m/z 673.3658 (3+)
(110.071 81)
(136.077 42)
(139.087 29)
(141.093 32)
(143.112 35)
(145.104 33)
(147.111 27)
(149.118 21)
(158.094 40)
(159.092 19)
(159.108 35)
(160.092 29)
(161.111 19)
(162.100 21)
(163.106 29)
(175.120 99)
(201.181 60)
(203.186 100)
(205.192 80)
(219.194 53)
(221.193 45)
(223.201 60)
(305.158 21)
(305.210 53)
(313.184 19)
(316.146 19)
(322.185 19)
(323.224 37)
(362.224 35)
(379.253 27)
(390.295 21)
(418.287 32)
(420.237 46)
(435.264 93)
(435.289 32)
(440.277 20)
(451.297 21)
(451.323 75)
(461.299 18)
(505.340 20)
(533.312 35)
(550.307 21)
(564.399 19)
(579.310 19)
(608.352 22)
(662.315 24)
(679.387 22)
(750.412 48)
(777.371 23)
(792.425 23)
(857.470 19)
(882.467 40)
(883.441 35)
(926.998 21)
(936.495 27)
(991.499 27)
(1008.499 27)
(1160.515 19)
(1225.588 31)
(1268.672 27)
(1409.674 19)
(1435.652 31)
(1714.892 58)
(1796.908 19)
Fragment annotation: 175.120 is y1 +R, 322.185 is y2 +F, 435.264 is y3 +L, 550.307 is y4 +D, 750.412 is y6 +LS, 1008.499 is y8 +EE, 1268.672 is b6, 792.425 is b9²⁺ +LSD, 158.094 is y1-NH3, 305.158 is y2-NH3, 305.210 is cleaved tag
Hits: {"[iTRAQ8plex]-GK[iTRAQ8plex]SEEELSDLFR": "very high"}
Mods: an iTRAQ 8-plex tag on the N-terminus and an iTRAQ 8-plex tag on K2
Monoisotopic mass: 2017.0941 Da
Mass error: -9.2 ppm
Bonds covered: 6 of 11
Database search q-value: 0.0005
Protein's organism: Felis catus
Neutral mass: 2017.076 Da

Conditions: The sample originates from Felis catus. The sample: time: 7 days post-infection. Cleavage enzyme: trypsin. Spectra were acquired on TripleTOF 5600.